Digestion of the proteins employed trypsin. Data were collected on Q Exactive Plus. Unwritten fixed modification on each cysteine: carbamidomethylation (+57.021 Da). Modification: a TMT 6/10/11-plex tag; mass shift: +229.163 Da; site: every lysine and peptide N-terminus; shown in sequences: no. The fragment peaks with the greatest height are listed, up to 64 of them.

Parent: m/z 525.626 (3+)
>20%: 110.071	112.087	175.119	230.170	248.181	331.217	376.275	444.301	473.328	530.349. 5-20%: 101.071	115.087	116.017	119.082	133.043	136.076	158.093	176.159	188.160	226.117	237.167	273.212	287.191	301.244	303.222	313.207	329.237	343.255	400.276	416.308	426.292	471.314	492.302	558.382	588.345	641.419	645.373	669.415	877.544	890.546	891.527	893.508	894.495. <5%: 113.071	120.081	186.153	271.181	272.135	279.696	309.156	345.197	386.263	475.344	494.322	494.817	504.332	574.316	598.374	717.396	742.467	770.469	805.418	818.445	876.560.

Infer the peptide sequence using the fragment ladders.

For the precursor at m/z 525.626 in charge state 3+, the neutral mass is 1573.856 Da.

y series, C-terminal end first, starting from the mass of water plus a proton (19.018):
y1 376.275: +357.257 = K(+229.16)
y2 473.328: +97.053 = P
y3 530.349: +57.021 = G
y4 645.373: +115.024 = D
From the final y ion to the full peptide (MH+): 929.49 = a gap (residues unknown)

b series from the N-terminal end, starting value H+ (1.007):
b1 331.217: +330.210 = T with the terminal +229.16
b2 444.301: +113.084 = L/I
b4 669.415: +225.114 = a gap, perhaps P + Q

b 669.415 plus y 645.373 differs from the neutral mass plus two protons by 261.08 = a gap, perhaps C(+57.02) + T, or M(+15.99) + N

The steps fix TL[225.114 Da][261.08 Da]DGPK, where a mass stands for residues that they leave open. Leu and Ile weigh the same, so both are written L.

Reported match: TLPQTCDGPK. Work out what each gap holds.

Gap 225.114 -> PQ (225.111)
Gap 261.08 -> TC[Carbamidomethyl] (261.078)
The peptide's calculated mass is 1573.854 Da.

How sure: very strong, 99%
Fragment ions: 376.275 = y1, 473.328 = y2, 237.167 = y2 2+, 530.349 = y3, 645.373 = y4, 331.217 = b1, 444.301 = b2, 669.415 = b4, 426.292 = b2-H2O, 303.222 = a1, 416.308 = a2, 641.419 = a4, 101.071 = imm. Q, 133.043 = imm. C(cam), 230.170 = intact tag